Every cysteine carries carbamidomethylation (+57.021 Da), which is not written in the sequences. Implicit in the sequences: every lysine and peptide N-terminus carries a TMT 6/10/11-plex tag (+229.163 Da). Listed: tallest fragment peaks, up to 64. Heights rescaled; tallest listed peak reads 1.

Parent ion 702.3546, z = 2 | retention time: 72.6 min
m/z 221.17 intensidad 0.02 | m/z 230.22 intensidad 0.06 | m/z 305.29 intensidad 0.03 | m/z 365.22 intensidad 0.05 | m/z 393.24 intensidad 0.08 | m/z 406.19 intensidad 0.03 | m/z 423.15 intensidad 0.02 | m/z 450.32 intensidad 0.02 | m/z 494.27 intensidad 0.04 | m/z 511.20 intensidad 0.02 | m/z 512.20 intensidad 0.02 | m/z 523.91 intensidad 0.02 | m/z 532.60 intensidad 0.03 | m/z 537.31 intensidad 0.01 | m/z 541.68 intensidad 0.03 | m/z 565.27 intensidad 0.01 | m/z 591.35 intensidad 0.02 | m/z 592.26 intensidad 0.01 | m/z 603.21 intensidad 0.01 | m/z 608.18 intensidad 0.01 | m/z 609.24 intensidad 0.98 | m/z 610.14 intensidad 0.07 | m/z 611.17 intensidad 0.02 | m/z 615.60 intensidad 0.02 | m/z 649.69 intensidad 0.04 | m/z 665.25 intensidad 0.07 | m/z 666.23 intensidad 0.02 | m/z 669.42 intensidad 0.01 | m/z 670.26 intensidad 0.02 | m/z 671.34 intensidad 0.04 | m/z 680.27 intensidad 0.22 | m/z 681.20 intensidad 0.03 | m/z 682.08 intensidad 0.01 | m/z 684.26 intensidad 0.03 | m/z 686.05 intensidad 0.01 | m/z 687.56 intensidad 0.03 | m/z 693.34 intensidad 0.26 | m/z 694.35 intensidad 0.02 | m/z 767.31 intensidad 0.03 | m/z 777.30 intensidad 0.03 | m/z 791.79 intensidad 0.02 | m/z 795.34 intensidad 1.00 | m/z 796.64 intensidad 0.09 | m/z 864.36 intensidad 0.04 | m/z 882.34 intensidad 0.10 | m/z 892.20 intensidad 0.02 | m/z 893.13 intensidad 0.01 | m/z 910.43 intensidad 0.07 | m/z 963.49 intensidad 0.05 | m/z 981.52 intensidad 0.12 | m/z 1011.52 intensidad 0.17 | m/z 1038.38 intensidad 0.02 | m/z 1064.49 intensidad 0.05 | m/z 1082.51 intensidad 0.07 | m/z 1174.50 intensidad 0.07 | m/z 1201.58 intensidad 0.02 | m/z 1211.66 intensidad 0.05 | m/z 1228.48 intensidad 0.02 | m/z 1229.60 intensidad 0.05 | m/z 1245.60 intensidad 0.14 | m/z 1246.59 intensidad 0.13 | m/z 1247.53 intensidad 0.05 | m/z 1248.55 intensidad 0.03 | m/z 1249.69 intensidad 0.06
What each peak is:
- y8, 910.43
- y9 +T, 1011.52
- b1 +Y, 393.24
- b2 +T, 494.27
- b6, 882.34
- b7 +V, 981.52
- b8 +T, 1082.51
- b9 +F, 1229.60
- y3-NH3, 406.19
- b6-H2O, 864.36
- b7-H2O, 963.49
- b8-H2O, 1064.49
- b9-H2O, 1211.66
- a1, 365.22
- y5 or b3, 609.24
- y7 or b5, 795.34
- prec-H2O++, 693.34
Assignment: YTDGESVTFR
Assignment confidence: secure
Could also be: none close
PTMs: only the fixed ones; Mass error: +1.1 ppm; Order not fixed by the main ion series: D3-S6

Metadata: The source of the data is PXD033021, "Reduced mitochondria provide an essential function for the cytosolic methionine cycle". The specimen is from Paratrimastix pyriformis. Experimental condition: material: cells; tmt channels: differential centrifugation subcellular fractions (LOPIT). Digestion was done with trypsin. These are CID spectra acquired on Orbitrap Fusion. Fragment masses are of low resolution, good to about 0.5 m/z.